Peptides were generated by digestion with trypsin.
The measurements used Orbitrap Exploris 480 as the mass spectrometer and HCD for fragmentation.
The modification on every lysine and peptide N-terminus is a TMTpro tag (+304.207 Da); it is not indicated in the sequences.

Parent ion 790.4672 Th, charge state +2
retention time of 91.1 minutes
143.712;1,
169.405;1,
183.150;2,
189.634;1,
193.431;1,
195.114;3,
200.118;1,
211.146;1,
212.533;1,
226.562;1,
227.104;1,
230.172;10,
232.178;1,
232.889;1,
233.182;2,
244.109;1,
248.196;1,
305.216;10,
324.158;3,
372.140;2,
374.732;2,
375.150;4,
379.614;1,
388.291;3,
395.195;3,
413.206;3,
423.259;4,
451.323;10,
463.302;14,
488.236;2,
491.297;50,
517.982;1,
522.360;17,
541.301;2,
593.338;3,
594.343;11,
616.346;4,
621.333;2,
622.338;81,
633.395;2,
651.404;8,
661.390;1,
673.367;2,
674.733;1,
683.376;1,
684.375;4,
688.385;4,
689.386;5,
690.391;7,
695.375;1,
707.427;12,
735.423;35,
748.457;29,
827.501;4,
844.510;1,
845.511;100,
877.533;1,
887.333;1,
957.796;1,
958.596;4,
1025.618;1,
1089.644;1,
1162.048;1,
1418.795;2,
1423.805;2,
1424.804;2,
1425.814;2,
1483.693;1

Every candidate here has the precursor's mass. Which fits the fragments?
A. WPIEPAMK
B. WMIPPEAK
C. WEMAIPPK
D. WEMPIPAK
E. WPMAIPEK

Answer: B, WMIPPEAK.

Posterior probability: 99%
Matched peaks:
y1 +K 451.323
y2 +A 522.360
y3 +E 651.404
y4 +P 748.457
y4²⁺ 374.732
y5 +P 845.511
y5²⁺ 423.259
y6 +I 958.596
y7 +M 1089.644
b1 +W 491.297
b2 +M 622.338
b3 +I 735.423
y3-H2O 633.395
y5-H2O 827.501
a1 463.302
a2 594.343
a3 707.427
IP-CO internal 183.150
PP internal 195.114
IP internal 211.146
PE internal 227.104
PPE internal 324.158
PPEA internal 395.195
intact tag 305.216